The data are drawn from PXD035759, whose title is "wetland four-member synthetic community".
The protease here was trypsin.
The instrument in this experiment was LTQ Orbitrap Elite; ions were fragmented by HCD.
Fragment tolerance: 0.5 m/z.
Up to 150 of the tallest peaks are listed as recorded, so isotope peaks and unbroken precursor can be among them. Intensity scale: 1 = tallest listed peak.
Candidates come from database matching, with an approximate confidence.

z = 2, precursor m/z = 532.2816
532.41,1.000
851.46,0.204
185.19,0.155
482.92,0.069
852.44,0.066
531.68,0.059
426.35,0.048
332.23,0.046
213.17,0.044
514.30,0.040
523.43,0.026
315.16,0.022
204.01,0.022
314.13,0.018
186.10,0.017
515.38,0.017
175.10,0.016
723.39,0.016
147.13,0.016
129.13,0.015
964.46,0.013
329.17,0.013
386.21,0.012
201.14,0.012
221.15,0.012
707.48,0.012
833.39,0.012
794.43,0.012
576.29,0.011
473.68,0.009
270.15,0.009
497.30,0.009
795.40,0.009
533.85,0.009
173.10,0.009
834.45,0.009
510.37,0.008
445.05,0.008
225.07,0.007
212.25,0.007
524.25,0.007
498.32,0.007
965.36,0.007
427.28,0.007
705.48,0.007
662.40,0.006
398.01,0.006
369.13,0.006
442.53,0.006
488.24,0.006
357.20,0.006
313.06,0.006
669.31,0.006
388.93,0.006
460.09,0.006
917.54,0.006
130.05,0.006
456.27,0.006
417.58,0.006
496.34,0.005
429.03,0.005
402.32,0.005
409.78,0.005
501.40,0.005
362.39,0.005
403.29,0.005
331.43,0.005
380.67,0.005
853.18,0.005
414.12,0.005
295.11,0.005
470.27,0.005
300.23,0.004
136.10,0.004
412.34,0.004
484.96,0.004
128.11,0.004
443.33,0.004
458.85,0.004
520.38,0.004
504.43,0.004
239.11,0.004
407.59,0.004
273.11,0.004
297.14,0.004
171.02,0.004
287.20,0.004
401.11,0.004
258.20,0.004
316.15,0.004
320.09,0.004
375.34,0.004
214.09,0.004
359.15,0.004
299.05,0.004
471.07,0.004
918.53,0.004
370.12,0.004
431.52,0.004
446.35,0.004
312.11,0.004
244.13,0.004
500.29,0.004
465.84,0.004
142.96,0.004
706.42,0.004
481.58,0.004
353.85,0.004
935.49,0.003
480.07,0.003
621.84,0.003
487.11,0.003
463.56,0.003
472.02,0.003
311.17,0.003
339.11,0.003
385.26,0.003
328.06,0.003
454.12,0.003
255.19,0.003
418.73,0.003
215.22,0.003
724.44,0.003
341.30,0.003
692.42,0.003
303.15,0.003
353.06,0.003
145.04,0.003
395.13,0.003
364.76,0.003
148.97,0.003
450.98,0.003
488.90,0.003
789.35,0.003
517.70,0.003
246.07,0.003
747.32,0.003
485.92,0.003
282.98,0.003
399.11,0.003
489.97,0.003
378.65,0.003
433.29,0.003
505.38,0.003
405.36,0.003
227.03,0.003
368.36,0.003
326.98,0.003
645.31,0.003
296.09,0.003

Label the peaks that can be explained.
147.13  y1
576.29  y5
707.48  y6
794.43  y7
851.46  y8
426.35  y8²⁺
964.46  y9
482.92  y9²⁺
213.17  b2
270.15  b3
357.20  b4
488.24  b5
917.54  b9
129.13  y1-H2O
833.39  y8-H2O
470.27  b5-H2O
185.19  a2
329.17  a4
523.43  precursor-H2O²⁺
852.44  y8 iso1
918.53  b9 iso1
965.36  y9 iso1

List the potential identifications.
VIGSMTRGDK
Confidence: 0.99
Other contenders: none close

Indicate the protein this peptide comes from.
NLP/P60 protein (Ccel_2128, B8I439, Ruminiclostridium cellulolyticum), residues 52 to 61.

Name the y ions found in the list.
y1, y5, y6, y7, y8 and y9.

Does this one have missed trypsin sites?
1: after R7.